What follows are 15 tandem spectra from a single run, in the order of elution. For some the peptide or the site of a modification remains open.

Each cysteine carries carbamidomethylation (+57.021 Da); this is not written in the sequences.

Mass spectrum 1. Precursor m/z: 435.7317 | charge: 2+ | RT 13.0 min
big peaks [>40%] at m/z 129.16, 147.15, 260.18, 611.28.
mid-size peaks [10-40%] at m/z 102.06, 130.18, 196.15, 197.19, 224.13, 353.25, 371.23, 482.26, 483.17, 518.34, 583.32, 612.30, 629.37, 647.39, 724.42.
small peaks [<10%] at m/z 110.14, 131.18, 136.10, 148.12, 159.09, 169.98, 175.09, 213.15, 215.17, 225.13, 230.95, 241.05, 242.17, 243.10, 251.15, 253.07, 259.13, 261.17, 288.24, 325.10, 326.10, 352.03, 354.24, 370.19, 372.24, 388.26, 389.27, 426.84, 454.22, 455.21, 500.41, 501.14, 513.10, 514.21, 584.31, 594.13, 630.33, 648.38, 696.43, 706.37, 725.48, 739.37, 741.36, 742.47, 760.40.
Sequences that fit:
1. QLEE[Dehydrated]EIK | 45%
2. QLE[Dehydrated]EEIK | 10%
Too few site-determining ions to place the modification firmly.
Ion assignments for the leading candidate: y1-H2O = 129.16 | y1 = 147.15 | b2-H2O = 224.13 | y2 = 260.18 | b3-H2O = 353.25 | b3 = 371.23 | y3 = 389.27 | a4 = 454.22 | b4 = 482.26 | b4 13C = 483.17 | y4 = 500.41 | a5 = 583.32 | b5 = 611.28 | b5 13C = 612.30 | y5 = 629.37 | y5 13C = 630.33 | a6 = 696.43 | b6-H2O = 706.37 | b6 = 724.42 | y6 = 742.47

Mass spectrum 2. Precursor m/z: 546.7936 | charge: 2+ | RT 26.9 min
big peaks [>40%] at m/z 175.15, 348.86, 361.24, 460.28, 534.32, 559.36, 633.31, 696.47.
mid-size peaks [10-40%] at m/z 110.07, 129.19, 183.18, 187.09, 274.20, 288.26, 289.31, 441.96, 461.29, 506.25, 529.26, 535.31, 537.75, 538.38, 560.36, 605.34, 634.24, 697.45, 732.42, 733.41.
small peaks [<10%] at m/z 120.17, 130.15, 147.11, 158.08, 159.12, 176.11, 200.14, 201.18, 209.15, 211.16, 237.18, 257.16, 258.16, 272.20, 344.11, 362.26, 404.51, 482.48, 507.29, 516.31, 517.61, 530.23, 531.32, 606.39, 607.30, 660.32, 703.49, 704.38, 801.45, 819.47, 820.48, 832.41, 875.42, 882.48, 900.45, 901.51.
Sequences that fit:
1. E[Dehydrated]VGEHVVSVR | 70%
2. EVGE[Dehydrated]HVVSVR | 10%
Too few site-determining ions to place the modification firmly.
Ion assignments for the leading candidate: immonium H = 110.07 | y1-NH3 = 158.08 | y1 = 175.15 | a2 = 183.18 | b2 = 211.16 | y2-NH3 = 257.16 | y2 = 274.20 | y3-NH3 = 344.11 | y6²⁺ = 348.86 | y3 = 361.24 | y3 13C = 362.26 | y8²⁺ = 441.96 | y4 = 460.28 | y4 13C = 461.29 | b5-H2O = 516.31 | b5 = 534.32 | b5 13C = 535.31 | p-H2O²⁺ = 537.75 | y5 = 559.36 | y5 13C = 560.36 | a6 = 605.34 | b6 = 633.31 | b6 13C = 634.24 | y6 = 696.47 | y6 13C = 697.45 | a7 = 704.38 | b7 = 732.42 | b7 13C = 733.41 | b8-H2O = 801.45 | b8 = 819.47 | y8 = 882.48 | b9-H2O = 900.45 | b9-H2O 13C = 901.51

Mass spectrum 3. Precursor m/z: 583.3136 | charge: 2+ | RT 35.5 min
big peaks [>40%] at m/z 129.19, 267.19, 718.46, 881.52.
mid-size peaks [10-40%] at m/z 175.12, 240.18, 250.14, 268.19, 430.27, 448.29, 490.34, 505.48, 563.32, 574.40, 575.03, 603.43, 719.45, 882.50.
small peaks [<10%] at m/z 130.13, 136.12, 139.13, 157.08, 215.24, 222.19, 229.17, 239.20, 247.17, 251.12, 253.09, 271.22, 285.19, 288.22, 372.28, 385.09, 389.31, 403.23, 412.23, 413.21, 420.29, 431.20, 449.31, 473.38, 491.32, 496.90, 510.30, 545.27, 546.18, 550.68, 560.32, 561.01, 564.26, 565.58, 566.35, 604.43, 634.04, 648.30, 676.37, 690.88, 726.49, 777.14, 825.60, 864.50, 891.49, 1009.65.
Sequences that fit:
1. [Formyl]-QKYDITTLR | 90%
PTMs: formylation on the N-terminus
Matched intensity: 75%
Backbone bonds with an ion: 8 of 8
Protein: Troponin T, fast skeletal muscle (TNNT3, P45378)
Ion assignments: a1 = 129.19 | immonium Y = 136.12 | b1 = 157.08 | y1 = 175.12 | b2-H2O = 267.19 | y2-NH3 = 271.22 | b2 = 285.19 | y2 = 288.22 | y3-NH3 = 372.28 | y3 = 389.31 | a3 = 420.29 | b3-H2O = 430.27 | b3 = 448.29 | b3 13C = 449.31 | y4 = 490.34 | y4 13C = 491.32 | y8²⁺ = 505.48 | b4-H2O = 545.27 | b4 = 563.32 | b4 13C = 564.26 | p-H2O²⁺ = 574.40 | y5 = 603.43 | y5 13C = 604.43 | b5 = 676.37 | y6 = 718.46 | y6 13C = 719.45 | y7-NH3 = 864.50 | y7 = 881.52 | y7 13C = 882.50 | y8 = 1009.65

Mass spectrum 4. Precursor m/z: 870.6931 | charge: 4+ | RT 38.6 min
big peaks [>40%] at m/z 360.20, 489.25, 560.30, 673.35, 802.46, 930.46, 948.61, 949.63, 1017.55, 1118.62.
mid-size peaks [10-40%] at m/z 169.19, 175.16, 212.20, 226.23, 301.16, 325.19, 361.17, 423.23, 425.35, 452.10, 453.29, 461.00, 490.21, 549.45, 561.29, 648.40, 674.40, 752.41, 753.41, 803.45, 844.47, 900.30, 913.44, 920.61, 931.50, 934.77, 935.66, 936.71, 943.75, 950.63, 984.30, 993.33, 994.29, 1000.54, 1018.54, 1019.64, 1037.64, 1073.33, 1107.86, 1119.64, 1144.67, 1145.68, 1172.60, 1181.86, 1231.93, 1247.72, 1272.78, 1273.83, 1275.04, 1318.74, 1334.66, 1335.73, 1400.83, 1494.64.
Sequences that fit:
1. ASAAPKPEPVPVQKPTVTSVCSETSQELAEGQR as its M+1 isotope | 90%
PTMs: only the fixed ones
Matched intensity: 79%
Backbone bonds with an ion: 21 of 32
Ion assignments: y1 = 175.16 | b3-H2O = 212.20 | b4 = 301.16 | y3 = 360.20 | y3 13C = 361.17 | b9²⁺ = 425.35 | y4 = 489.25 | y4 13C = 490.21 | y5 = 560.30 | y5 13C = 561.29 | y6 = 673.35 | y6 13C = 674.40 | b8 = 752.41 | b8 13C = 753.41 | y7 = 802.46 | y7 13C = 803.45 | b18²⁺ = 900.30 | y8-NH3 = 913.44 | y8 = 930.46 | b19-H2O²⁺ = 934.77 | b19²⁺ = 943.75 | b10 = 948.61 | b10 13C = 949.63 | b20-H2O²⁺ = 984.30 | b20²⁺ = 993.33 | y9-NH3 = 1000.54 | y9 = 1017.55 | y9 13C = 1018.54 | b21²⁺ = 1073.33 | b22-H2O²⁺ or y31³⁺ = 1107.86 | y10 = 1118.62 | y10 13C = 1119.64 | b12 = 1144.67 | b12 13C = 1145.68 | b23-NH3²⁺ or b23-H2O²⁺ = 1172.60 | b24²⁺ = 1231.93 | y11 = 1247.72 | b13 = 1272.78 | b13 13C = 1273.83 | y12 = 1334.66 | y12 13C = 1335.73 | b14 = 1400.83 | y13 = 1494.64

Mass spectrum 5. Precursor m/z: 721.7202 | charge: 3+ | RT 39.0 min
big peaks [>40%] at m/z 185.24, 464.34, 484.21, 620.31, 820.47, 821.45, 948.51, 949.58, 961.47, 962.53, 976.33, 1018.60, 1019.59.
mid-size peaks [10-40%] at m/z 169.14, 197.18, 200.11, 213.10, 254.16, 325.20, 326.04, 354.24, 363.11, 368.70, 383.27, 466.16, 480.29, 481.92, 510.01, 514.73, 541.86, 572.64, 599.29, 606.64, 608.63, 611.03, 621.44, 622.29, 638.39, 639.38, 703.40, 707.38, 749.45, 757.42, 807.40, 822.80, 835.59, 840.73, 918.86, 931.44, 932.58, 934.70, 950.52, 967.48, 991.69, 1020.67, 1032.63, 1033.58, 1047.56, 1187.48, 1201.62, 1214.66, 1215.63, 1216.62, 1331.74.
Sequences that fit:
1. VLDRPGPPEGPVQVTGVTSEK as its M+1 isotope | 85%
PTMs: none
Matched intensity: 46%
Backbone bonds with an ion: 12 of 20
Protein: Titin (TTN, Q8WZ42)
Ion assignments: a2 = 185.24 | b2 = 213.10 | y3 = 363.11 | b7²⁺ = 368.70 | y4 = 464.34 | b4 = 484.21 | b10²⁺ = 510.01 | b12-NH3²⁺ or b12-H2O²⁺ = 599.29 | y6 = 620.31 | y6 13C = 621.44 | b6 = 638.39 | y7-H2O = 703.40 | a7 = 707.38 | y8 = 820.47 | y9-NH3 = 931.44 | y9-NH3 13C = 932.58 | y9 = 948.51 | b9 = 961.47 | b9 13C = 962.53 | b10 = 1018.60 | y10 = 1047.56 | y12 = 1201.62 | b12 = 1214.66

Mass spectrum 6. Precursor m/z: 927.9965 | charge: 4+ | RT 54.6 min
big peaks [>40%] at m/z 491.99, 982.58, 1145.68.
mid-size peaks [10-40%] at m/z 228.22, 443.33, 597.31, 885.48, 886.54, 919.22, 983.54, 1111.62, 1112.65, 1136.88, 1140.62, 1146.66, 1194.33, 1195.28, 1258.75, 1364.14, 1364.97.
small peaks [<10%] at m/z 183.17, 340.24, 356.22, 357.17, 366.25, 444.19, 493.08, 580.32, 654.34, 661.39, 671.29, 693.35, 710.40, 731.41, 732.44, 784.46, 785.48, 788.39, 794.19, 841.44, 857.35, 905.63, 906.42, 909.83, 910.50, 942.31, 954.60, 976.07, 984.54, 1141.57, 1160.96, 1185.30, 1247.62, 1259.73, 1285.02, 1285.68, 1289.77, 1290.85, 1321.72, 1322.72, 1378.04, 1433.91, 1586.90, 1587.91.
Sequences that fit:
1. VKAENEIGIGEPSLPSRPVVAKDPIEPPGPPTNFR as its M+1 isotope | 15%
2. VKAENEIGIGEPSLPSR[Deamidated]PVVAKDPIEPPGPPTNFR | 10%
A deamidated peptide is hard to tell from a heavier isotope of the unmodified one.
Ion assignments for the leading candidate: b2 = 228.22 | y6²⁺ = 366.25 | y8²⁺ = 443.33 | y9²⁺ = 491.99 | b6-NH3 = 654.34 | y12²⁺ = 661.39 | b6 = 671.29 | y6 = 731.41 | b7 = 784.46 | b7 13C = 785.48 | y7 = 788.39 | b8 = 841.44 | y8 = 885.48 | y8 13C = 886.54 | b26³⁺ = 909.83 | y26³⁺ = 919.22 | b9 = 954.60 | y9 = 982.58 | y9 13C = 983.54 | y10 = 1111.62 | b22²⁺ = 1136.88 | b11 = 1140.62 | b11 13C = 1141.57 | b23-H2O²⁺ = 1185.30 | b23²⁺ = 1194.33 | y24²⁺ = 1285.02 | y12 = 1321.72 | y12 13C = 1322.72 | b26²⁺ = 1364.14 | y26²⁺ = 1378.04

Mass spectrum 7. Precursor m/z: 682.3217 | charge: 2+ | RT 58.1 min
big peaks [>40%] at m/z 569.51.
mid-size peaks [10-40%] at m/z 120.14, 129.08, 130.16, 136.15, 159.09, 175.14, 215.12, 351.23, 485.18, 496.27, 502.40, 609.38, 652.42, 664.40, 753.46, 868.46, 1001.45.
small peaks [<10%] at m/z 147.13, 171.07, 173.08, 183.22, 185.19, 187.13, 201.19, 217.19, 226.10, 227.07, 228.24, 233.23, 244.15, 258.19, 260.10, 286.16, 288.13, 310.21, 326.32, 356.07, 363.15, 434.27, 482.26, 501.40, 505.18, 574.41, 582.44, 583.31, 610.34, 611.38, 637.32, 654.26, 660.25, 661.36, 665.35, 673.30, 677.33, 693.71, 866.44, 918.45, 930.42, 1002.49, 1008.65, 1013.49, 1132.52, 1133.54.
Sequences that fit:
1. ED[Dehydrated]LRDTFAAMGR | 75%
2. E[Dehydrated]DLRDTFAAMGR | 15%
Too few site-determining ions to place the modification firmly.
Protein: Myosin regulatory light chain 11 (MYL11, Q96A32)
Ion assignments for the leading candidate: immonium F = 120.14 | y1 = 175.14 | y2-NH3 = 215.12 | b2 = 227.07 | y3 = 363.15 | y4 = 434.27 | b4 = 496.27 | y5 = 505.18 | y10²⁺ = 569.51 | a5 = 583.31 | b5 = 611.38 | y6 = 652.42 | p-H2O²⁺ = 673.30 | y7 = 753.46 | y8 = 868.46 | b8 = 930.42 | b9 = 1001.45 | b9 13C = 1002.49 | b10 = 1132.52

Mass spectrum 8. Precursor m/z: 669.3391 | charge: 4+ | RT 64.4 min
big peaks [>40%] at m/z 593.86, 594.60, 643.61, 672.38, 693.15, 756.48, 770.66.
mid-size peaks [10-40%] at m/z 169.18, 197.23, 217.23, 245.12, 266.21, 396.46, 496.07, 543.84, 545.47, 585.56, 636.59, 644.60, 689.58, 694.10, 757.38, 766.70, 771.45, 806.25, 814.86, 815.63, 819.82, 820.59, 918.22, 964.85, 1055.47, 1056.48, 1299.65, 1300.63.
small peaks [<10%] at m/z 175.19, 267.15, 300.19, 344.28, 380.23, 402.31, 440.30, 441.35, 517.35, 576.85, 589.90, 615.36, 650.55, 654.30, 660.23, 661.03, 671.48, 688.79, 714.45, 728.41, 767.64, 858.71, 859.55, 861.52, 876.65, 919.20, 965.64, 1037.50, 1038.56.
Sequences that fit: unassigned

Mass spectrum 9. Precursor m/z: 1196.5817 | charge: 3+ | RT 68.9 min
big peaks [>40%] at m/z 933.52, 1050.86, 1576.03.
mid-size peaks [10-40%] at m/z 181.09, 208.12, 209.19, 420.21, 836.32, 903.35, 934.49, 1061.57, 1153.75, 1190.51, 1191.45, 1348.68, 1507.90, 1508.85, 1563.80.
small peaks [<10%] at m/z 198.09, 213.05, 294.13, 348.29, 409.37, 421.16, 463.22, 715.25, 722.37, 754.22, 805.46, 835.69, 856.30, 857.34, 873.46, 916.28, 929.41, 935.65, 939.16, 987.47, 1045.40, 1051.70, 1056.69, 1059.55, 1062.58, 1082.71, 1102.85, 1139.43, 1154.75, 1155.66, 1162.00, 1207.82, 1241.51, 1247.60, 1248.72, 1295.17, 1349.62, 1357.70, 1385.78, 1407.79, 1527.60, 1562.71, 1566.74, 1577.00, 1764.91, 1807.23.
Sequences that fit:
1. QPPDPPVDVEVHN[Deamidated]PTAEAMTITWKPPLYDGGSK | 55%
Ion assignments: a2 = 198.09 | b2-H2O = 208.12 | y4 = 348.29 | b4-H2O = 420.21 | y5 = 463.22 | y8 = 836.32 | b17-H2O²⁺ = 903.35 | y9 = 933.52 | y9 13C = 934.49 | y29³⁺ = 1050.86 | y10 = 1061.57 | y10 13C = 1062.58 | y21²⁺ = 1139.43 | p-H2O³⁺ = 1190.51 | y11 = 1247.60 | y23-H2O²⁺ = 1248.72 | y12 = 1348.68 | y12 13C = 1349.62 | b13-H2O = 1407.79 | y28²⁺ = 1527.60 | y14 = 1562.71 | y29-H2O²⁺ = 1566.74 | y29²⁺ = 1576.03 | y16 = 1764.91

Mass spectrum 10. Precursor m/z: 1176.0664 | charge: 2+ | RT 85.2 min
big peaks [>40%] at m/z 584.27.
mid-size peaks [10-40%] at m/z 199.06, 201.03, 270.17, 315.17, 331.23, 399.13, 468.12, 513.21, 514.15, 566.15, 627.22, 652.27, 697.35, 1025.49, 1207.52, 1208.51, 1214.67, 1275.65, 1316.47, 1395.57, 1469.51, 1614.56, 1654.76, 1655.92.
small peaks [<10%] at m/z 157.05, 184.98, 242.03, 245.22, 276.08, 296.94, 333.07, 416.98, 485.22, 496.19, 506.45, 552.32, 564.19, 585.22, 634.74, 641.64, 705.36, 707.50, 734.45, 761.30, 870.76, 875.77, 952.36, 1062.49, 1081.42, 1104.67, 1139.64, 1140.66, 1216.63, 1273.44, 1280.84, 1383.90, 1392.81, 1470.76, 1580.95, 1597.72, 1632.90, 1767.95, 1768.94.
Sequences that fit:
1. [Formyl]-VAAENAIGQSDYTEIEDSVLAK | 90%
PTMs: formylation on the N-terminus
Matched intensity: 50%
Backbone bonds with an ion: 10 of 21
Protein: Titin (TTN, Q8WZ42)
Ion assignments: b2 = 199.06 | y2-NH3 = 201.03 | a3 = 242.03 | b3 = 270.17 | y3 = 331.23 | b4 = 399.13 | a5 = 485.22 | b5-NH3 = 496.19 | b5 = 513.21 | b6-H2O = 566.15 | b6 = 584.27 | b6 13C = 585.22 | b7 = 697.35 | y7 = 761.30 | b10-NH3 = 952.36 | y10 = 1104.67 | y14 = 1597.72 | y15 = 1654.76 | y15 13C = 1655.92 | y16 = 1767.95 | y16 13C = 1768.94

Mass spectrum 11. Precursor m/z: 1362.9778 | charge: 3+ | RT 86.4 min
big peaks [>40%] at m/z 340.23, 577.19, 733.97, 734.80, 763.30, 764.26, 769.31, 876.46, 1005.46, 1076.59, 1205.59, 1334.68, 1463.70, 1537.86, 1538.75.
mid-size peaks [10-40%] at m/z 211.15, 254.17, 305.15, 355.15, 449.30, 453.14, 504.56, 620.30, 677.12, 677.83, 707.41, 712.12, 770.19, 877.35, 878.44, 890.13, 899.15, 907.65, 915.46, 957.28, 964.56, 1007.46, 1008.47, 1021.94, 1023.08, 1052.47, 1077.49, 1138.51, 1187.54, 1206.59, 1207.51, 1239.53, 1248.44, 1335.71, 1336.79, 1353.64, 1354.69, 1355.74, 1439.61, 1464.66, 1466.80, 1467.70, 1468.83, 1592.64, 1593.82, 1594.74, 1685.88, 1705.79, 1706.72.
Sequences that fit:
1. RPTPPASGNEMTNLAFELDPLELEEEEAELGEQSGSAK as its M+1 isotope | 55%
2. RPTPPASGNEMTN[Deamidated]LAFELDPLELEEEEAELGEQSGSAK | 30%
A deamidated peptide is hard to tell from a heavier isotope of the unmodified one.
Protein: Isoform 2 of Voltage-dependent L-type calcium channel subunit beta-1 (CACNB1, Q02641-2)
Ion assignments for the leading candidate: b2 = 254.17 | y3 = 305.15 | b3 = 355.15 | y5 = 449.30 | b10²⁺ = 504.56 | y6 = 577.19 | b6 or b12²⁺ = 620.30 | b7 = 707.41 | b14²⁺ = 733.97 | y8 = 763.30 | y8 13C = 764.26 | b15²⁺ = 769.31 | y9 = 876.46 | y9 13C = 877.35 | b17²⁺ = 907.65 | y10 = 1005.46 | b10 = 1007.46 | b19²⁺ = 1021.94 | y11 = 1076.59 | y11 13C = 1077.49 | b11 = 1138.51 | y12-H2O = 1187.54 | y12 = 1205.59 | y12 13C = 1206.59 | b12 = 1239.53 | y13 = 1334.68 | y13 13C = 1335.71 | b13 = 1353.64 | y14 = 1463.70 | y14 13C = 1464.66 | b14 = 1466.80 | b15 = 1537.86 | y15 = 1592.64 | y16 = 1705.79 | y16 13C = 1706.72

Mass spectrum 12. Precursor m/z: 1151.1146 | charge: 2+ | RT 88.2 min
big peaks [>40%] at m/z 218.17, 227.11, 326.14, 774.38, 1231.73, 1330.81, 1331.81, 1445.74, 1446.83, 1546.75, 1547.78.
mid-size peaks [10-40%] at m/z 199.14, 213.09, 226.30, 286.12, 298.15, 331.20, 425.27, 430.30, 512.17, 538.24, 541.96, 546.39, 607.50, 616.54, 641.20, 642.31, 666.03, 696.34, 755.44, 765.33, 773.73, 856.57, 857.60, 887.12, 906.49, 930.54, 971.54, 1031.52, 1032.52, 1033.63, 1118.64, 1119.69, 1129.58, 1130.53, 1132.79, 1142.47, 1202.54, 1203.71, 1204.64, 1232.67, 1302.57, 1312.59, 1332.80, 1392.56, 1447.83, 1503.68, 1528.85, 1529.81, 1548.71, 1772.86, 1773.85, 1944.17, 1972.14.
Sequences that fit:
1. T[Formyl]RPEALSFTSIVDTPEVVLAK | 35%
2. [Formyl]-TRPEALSFTSIVDTPEVVLAK | 30%
Too few site-determining ions to place the modification firmly.
Ion assignments for the leading candidate: y2 = 218.17 | b2 = 286.12 | y3 = 331.20 | y4 = 430.30 | b4 = 512.17 | b11²⁺ = 616.54 | b12²⁺ = 666.03 | b6 = 696.34 | y7 = 755.44 | b7-H2O = 765.33 | b14²⁺ = 774.38 | y8 = 856.57 | y8 13C = 857.60 | b8 = 930.54 | y9 = 971.54 | b9 = 1031.52 | b10 = 1118.64 | p-H2O²⁺ = 1142.47 | b11 = 1231.73 | b11 13C = 1232.67 | b12 = 1330.81 | b12 13C = 1331.81 | b13 = 1445.74 | b13 13C = 1446.83 | b14-H2O = 1528.85 | b14-NH3 = 1529.81 | b14 = 1546.75 | b14 13C = 1547.78 | b16 = 1772.86 | b16 13C = 1773.85

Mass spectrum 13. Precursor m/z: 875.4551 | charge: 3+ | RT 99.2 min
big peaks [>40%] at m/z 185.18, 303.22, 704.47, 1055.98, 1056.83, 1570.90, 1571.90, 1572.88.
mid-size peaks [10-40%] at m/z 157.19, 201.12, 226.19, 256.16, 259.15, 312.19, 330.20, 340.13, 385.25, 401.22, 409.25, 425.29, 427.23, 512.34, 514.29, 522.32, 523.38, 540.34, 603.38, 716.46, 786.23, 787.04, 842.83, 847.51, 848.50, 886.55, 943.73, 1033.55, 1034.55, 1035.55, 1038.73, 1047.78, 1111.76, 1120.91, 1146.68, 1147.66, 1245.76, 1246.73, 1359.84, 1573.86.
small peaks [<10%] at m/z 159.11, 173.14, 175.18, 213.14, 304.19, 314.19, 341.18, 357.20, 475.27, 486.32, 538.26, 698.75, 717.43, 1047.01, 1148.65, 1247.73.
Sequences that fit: no reliable match

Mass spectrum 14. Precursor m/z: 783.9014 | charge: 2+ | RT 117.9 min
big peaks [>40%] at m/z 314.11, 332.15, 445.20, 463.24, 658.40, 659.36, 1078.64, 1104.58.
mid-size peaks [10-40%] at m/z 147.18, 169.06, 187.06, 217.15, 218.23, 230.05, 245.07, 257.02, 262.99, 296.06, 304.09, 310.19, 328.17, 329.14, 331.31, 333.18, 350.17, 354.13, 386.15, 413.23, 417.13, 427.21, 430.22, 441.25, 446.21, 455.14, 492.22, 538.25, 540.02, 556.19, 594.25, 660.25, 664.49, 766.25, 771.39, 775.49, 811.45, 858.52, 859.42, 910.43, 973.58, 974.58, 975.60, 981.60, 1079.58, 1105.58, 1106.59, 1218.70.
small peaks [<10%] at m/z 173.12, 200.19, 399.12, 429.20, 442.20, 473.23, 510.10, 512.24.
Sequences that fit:
1. [Formyl]-FSSLMDSIPMVLAK | 85%
PTMs: formylation on the N-terminus
Matched intensity: 48%
Backbone bonds with an ion: 10 of 13
Protein: Nebulin (NEB, P20929)
Ion assignments: y1 = 147.18 | y2-H2O = 200.19 | y2 = 218.23 | b2-H2O = 245.07 | b2 = 262.99 | y3 = 331.31 | b3-H2O = 332.15 | b3 = 350.17 | y4 or y8²⁺ = 430.22 | b4-H2O = 445.20 | b4-H2O 13C = 446.21 | b4 = 463.24 | b5 = 594.25 | y6 = 658.40 | y6 13C = 659.36 | y7 = 771.39 | y8 = 858.52 | y8 13C = 859.42 | y9 = 973.58 | y10 = 1104.58 | y10 13C = 1105.58

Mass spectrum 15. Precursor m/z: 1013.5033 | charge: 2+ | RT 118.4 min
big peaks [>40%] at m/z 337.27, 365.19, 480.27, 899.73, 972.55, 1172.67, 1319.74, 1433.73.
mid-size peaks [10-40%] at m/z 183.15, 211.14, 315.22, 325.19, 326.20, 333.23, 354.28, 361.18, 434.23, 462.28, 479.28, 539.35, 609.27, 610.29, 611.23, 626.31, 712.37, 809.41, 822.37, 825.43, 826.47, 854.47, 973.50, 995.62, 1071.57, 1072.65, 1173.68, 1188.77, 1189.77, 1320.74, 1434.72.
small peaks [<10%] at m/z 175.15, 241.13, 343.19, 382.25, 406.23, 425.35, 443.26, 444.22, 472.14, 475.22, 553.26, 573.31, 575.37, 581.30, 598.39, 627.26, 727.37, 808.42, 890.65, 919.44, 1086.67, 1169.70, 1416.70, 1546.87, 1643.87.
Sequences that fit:
1. [Formyl]-EAPGPINFTVFLTMFGEK | 60%
Ion assignments: b2-H2O = 211.14 | y3-H2O = 315.22 | b3 = 326.20 | y3 = 333.23 | b4-H2O = 365.19 | y4-H2O or b5-H2O = 462.28 | y4 or b5 = 480.27 | b6-H2O = 575.37 | y5 = 611.23 | y6 = 712.37 | y7-NH3 = 808.42 | y14²⁺ = 822.37 | y7 = 825.43 | b8 = 854.47 | y16-H2O²⁺ = 890.65 | y16²⁺ = 899.73 | y8 = 972.55 | y8 13C = 973.50 | y9 = 1071.57 | y9 13C = 1072.65 | y10 = 1172.67 | y10 13C = 1173.68 | y11 = 1319.74 | y11 13C = 1320.74 | y12-NH3 = 1416.70 | y12 = 1433.73 | y12 13C = 1434.72 | y13 = 1546.87 | y14 = 1643.87

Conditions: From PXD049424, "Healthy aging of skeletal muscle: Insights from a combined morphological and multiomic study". The specimen is from Homo sapiens. Sample conditions: material: skeletal muscle biopsy; clinical group: healthy (no neuromuscular disorder); extract: whole tissue protein lysate, tryptic digest. Proteins were digested with trypsin. Acquisition details: instrument Orbitrap Fusion Lumos, fragmentation HCD. MS2 resolution: low (0.5 m/z tolerance).